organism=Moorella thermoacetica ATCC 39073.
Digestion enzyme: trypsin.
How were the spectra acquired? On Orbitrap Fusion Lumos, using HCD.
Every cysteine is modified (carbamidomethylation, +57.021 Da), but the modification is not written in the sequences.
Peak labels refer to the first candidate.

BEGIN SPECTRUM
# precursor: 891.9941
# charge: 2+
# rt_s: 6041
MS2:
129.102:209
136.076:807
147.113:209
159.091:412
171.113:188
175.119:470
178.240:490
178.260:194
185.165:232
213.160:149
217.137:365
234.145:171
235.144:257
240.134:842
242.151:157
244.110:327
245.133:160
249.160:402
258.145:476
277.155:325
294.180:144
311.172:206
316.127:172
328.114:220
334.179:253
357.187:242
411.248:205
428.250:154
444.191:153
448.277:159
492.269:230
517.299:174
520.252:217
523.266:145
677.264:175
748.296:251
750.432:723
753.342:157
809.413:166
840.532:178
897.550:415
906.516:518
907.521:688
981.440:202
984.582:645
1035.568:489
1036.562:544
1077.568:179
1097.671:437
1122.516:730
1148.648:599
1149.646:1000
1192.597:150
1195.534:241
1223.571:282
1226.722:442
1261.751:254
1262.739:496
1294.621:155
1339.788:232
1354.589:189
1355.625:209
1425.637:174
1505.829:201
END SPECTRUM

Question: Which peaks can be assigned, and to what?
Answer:
  159.091 imm. W
  175.119 y1
  316.127 b2
  444.191 b3
  840.532 y8
  897.550 y9
  984.582 y10
  1097.671 y11
  1226.722 y12
  1339.788 y13

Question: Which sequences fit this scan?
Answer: WEQLELSGPVIGISVR, firm, 99%
Probable co-eluting peptide: GSIVAMTPDDMFAAVEK (2+), giving y1 147.113, b3 258.145, b5 428.250, y5 517.299, y10 1122.516, y13 1425.637